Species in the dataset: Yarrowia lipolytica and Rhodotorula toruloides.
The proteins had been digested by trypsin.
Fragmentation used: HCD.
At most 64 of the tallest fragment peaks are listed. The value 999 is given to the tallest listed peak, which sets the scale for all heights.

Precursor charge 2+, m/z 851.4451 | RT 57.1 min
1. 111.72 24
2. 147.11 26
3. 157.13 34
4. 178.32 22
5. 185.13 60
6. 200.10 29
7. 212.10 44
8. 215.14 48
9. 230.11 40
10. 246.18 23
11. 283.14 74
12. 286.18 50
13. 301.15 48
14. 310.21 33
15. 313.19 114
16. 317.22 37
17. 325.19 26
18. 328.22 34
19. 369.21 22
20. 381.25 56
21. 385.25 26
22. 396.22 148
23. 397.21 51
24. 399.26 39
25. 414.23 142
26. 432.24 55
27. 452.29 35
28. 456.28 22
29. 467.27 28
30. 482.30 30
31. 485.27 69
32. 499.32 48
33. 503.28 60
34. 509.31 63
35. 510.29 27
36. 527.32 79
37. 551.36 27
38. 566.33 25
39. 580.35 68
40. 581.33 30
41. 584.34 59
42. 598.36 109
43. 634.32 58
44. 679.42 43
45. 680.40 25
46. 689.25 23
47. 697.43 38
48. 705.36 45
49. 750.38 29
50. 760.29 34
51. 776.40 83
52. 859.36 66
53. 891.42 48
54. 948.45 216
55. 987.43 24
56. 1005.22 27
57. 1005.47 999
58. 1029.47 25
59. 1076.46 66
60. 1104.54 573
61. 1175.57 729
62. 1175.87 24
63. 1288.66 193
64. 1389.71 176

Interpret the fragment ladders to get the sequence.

Precursor m/z 851.4451 at 2+ works out to 1700.876 Da neutral mass.

The y series goes from the C-terminus, and its starting value is water plus a proton (19.018):
y1 147.11: +128.09 = K
y2 246.18: +99.07 = V
y3 317.22: +71.04 = A
y4 432.24: +115.02 = D
y5 503.28: +71.04 = A
y6 634.32: +131.04 = M
y7 705.36: +71.04 = A
y8 776.40: +71.04 = A
y9 891.42: +115.02 = D
y10 948.45: +57.03 = G
y11 1005.47: +57.02 = G
y12 1104.54: +99.07 = V
y13 1175.57: +71.03 = A
y14 1288.66: +113.09 = L/I
y15 1389.71: +101.05 = T
Step from the last y ion to MH+: 312.17 = an unread stretch

b ions, from the N-terminus, starting at a proton (1.007):
b2 185.13: +184.12 = a gap that could be A + L/I
b3 313.19: +128.06 = Q
b4 414.23: +101.04 = T
b5 527.32: +113.09 = L/I
b6 598.36: +71.04 = A
b7 697.43: +99.07 = V

So far the sequence reads (184.12 Da)QTLAVGGDAAMADAVK, with masses in place of the unread parts. L = Leu or Ile.

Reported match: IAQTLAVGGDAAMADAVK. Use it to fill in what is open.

- IA: calculated 184.121, observed 184.12
Whole peptide: calculated 1700.877 Da, measured 1700.876.

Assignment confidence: firm
Annotated peaks: 1005.47: y11; 1175.57: y13; 1104.54: y12; 948.45: y10; 1288.66: y14; 1389.71: y15; 396.22: b4-18; 414.23: b4; 313.19: b3; 598.36: b6; 776.40: y8; 527.32: b5; 283.14: int(AQT-18); 485.27: y5-18; 580.35: b6-18; 509.31: b5-18; 185.13: b2; 503.28: y5; 634.32: y6; 432.24: y4; 397.21: b4-17; 286.18: int(TLA); 215.14: int(TL); 499.32: a5; 891.42: y9; 301.15: int(AQT); 705.36: y7; 212.10: int(QT-18); 679.42: b7-18; 230.11: int(QT); 697.43: b7; 317.22: y3; 157.13: a2; 581.33: b6-17; 750.38: y16-18^2+; 200.10: int(AQ); 510.29: b5-17; 147.11: y1; 385.25: int(TLAV); 680.40: b7-17; 246.18: y2